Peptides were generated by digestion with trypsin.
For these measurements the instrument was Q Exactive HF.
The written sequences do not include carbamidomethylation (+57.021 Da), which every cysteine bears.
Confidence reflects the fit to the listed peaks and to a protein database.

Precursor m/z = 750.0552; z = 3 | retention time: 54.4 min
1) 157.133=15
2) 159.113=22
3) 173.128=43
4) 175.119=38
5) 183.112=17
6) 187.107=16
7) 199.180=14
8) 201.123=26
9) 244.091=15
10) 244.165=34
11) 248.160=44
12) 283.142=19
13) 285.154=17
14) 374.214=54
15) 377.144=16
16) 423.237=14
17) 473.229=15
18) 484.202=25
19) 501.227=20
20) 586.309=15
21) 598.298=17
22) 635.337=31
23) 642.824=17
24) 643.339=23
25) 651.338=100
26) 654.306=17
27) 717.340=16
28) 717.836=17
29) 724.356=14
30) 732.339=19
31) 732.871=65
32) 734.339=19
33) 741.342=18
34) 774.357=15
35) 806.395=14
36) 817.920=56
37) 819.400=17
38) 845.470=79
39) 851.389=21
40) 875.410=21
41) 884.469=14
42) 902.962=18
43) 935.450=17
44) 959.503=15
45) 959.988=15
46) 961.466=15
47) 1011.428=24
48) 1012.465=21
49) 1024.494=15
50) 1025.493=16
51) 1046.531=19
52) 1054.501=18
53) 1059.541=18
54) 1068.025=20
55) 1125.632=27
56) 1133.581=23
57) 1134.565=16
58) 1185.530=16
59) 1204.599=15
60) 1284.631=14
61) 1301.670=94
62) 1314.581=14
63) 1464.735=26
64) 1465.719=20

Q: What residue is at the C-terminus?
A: It is lysine (K).

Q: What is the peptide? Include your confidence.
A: ISENGIGIYPASSNPLGSKDTK - 0.99

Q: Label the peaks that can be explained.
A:
y2+: 248.160
y6+: 635.337
y8+: 845.470
y8++: 423.237
y9+: 959.503
y10+: 1046.531
y11+: 1133.581
y12+: 1204.599
y13+: 1301.670
y13++: 651.338
y14+: 1464.735
y14++: 732.871
y16++: 817.920
y18++: 902.962
y19++: 959.988
y21++: 1068.025
b2+: 201.123
b5+: 501.227
y13-NH3+: 1284.631
y13-NH3++: 642.824
y14-NH3++: 724.356
y21-NH3++: 1059.541
b2-H2O+: 183.112
b5-NH3+: 484.202
b7-NH3+: 654.306
a2+: 173.128
int. EN: 244.091
int. NGI: 285.154

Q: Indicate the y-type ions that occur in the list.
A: y2, y6, y8, y9, y10, y11, y12, y13, y14, y16, y18, y19 and y21.

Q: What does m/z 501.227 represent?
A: The m/z 501.227 peak is b5+, meaning the first 5 residues (ISENG), charge 1+.

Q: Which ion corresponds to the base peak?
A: Identity of m/z 651.338: y13++ - the last 13 residues (PASSNPLGSKDTK), charge 2+.